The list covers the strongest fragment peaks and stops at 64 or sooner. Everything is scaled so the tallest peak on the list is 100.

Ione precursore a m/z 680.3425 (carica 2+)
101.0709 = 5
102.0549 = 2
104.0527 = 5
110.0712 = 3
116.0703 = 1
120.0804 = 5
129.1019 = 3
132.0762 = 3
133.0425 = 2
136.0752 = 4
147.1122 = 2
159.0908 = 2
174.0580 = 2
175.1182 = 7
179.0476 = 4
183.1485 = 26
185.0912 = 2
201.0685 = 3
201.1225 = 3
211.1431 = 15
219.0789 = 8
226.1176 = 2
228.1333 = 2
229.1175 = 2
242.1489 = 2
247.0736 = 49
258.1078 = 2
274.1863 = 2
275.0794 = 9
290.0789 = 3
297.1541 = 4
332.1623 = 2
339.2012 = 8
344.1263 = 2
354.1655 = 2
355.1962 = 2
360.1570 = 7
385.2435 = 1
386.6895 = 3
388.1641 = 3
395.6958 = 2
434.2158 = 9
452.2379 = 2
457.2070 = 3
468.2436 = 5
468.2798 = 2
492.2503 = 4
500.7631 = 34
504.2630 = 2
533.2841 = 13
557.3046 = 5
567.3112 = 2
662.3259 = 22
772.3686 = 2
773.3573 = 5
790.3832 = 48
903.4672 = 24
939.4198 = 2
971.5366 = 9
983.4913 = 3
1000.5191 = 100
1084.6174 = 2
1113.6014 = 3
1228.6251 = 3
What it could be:
#1 MDIPLQEVC(cam)VR - confident
Modifications: carbamidomethylation on C9; Formula: C57H98N16O18S2; Mass error: +1.3 ppm; Source protein: Aspartyl aminopeptidase (LOC116295452, A0A6P8HRV8); Location: 402-412
Peak annotations: {"imm. Q": 101.0709, "imm. E": 102.0549, "imm. M": 104.0527, "imm. C(cam)": 133.0425, "y(1)": 175.1182, "int IP-CO": 183.1485, "int DI-CO": 201.1225, "int IP": 211.1431, "a(2)": 219.0789, "int DI": 229.1175, "int LQ": 242.1489, "b(2)": 247.0736, "int QE": 258.1078, "y(2)": 274.1863, "a(3)": 332.1623, "int PLQ": 339.2012, "b(3)": 360.1570, "y(6)-H2O^2": 386.6895, "y(6)^2": 395.6958, "y(3)": 434.2158, "y(7)^2": 452.2379, "b(4)": 457.2070, "int PLQE": 468.2436, "y(8)-NH3^2": 492.2503, "y(8)^2": 500.7631, "y(4)": 533.2841, "y(9)^2": 557.3046, "int PLQEV": 567.3112, "y(5)": 662.3259, "y(6)-H2O": 772.3686, "y(6)-NH3": 773.3573, "y(6)": 790.3832, "y(7)": 903.4672, "y(8)-NH3": 983.4913, "y(8)": 1000.5191, "y(9)": 1113.6014, "y(10)": 1228.6251}

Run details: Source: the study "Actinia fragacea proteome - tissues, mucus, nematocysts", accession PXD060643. The sample comes from Actinia fragacea. Enzyme used for proteolysis: trypsin. Instrument: Q Exactive HF.